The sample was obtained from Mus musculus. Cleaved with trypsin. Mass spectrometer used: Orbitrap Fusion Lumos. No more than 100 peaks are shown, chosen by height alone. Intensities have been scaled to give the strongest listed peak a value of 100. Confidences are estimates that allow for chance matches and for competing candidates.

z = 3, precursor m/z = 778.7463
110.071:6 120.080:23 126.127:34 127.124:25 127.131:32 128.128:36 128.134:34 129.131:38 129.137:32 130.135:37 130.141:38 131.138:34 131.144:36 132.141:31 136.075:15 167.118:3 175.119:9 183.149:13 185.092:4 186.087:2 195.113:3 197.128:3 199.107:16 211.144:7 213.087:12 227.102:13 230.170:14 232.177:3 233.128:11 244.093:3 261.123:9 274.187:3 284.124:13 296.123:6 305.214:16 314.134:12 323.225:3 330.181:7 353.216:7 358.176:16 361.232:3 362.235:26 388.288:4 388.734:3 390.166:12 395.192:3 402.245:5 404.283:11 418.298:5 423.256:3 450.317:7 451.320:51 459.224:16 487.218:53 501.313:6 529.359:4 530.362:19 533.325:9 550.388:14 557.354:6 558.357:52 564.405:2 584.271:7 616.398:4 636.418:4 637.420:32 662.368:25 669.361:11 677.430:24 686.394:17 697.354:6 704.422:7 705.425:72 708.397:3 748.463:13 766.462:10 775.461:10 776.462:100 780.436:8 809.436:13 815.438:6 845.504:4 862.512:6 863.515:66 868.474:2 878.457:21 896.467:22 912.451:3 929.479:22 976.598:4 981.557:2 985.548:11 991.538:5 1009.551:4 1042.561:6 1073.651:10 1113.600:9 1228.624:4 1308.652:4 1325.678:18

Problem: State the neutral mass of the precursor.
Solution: 2333.217 Da, from (m/z − 1.00728) × 3.

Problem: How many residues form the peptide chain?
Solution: Peptide length = 18 residues.

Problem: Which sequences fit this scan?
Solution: (tmtpro)-VEEFSLPDALNEGQVQVR 99%

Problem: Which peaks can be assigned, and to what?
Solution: 120.080 is imm. F; 126.127 is reporter; 127.124 is reporter; 127.131 is reporter; 128.128 is reporter; 128.134 is reporter; 129.131 is reporter; 129.137 is reporter; 130.135 is reporter; 130.141 is reporter; 131.138 is reporter; 131.144 is reporter; 132.141 is reporter; 175.119 is y1; 274.187 is y2; 284.124 is internal PDA; 305.214 is tag ion; 402.245 is y3; 404.283 is b1; 501.313 is y4; 533.325 is b2; 662.368 is b3; 669.361 is y6-NH3; 686.394 is y6; 809.436 is b4; 815.438 is y7; 868.474 is a5; 878.457 is b5-H2O; 896.467 is b5; 912.451 is y8-NH3; 929.479 is y8; 981.557 is a6; 991.538 is b6-H2O; 1009.551 is b6; 1042.561 is y9; 1113.600 is y10; 1228.624 is y11; 1308.652 is y12-NH3; 1325.678 is y12
Probable co-eluting peptide: (tmtpro)-GPVFAPPYEPLPESVK(tmtpro) (3+), giving 451.320 is y1; 550.388 is y2; 558.357 is b3; 637.420 is y3; 705.425 is b4; 766.462 is y4; 776.462 is b5; 863.515 is y5; 976.598 is y6; 1073.651 is y7